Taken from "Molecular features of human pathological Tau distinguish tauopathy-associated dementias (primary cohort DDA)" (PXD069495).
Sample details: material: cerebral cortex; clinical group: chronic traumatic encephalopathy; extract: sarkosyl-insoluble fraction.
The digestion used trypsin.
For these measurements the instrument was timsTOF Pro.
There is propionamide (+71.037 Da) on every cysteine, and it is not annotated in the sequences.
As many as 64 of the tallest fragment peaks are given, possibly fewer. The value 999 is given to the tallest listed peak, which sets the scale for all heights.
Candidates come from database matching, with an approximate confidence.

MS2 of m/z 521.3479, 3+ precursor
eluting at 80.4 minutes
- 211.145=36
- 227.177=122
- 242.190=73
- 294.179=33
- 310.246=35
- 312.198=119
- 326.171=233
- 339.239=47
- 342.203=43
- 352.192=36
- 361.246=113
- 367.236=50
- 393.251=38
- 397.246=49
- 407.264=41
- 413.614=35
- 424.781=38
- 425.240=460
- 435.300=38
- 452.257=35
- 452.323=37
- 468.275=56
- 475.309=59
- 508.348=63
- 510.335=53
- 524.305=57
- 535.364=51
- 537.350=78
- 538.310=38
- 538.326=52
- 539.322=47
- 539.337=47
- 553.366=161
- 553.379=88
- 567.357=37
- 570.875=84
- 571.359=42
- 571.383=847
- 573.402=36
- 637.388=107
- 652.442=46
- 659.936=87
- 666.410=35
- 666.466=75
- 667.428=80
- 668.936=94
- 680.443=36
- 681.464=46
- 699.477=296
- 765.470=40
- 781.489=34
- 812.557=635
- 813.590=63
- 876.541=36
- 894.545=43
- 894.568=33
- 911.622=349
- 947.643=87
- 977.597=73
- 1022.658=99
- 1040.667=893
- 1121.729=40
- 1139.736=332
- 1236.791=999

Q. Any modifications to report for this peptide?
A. Modifications to report: none.

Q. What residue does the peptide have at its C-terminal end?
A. Lysine, symbol K.

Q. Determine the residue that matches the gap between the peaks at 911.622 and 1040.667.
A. Spacing 129.045 -> glutamate (E), residue mass 129.043.

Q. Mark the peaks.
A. y3 361.246; y5 571.383; y6 699.477; y7 812.557; y8 911.622; y9 1040.667; y10 1139.736; y11 1236.791; b2 227.177; y5-H2O 553.366; y6-H2O 681.464; y9-H2O 1022.658; y10-H2O 1121.729; int PI 211.145; int PVE 326.171; int IKP 339.239; int EVI 342.203; int VPVE 425.240; int IKPI 452.323; int PVEVI 538.326

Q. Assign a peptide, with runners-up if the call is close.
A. ILVPVEVIKPITLK
Posterior probability: 99%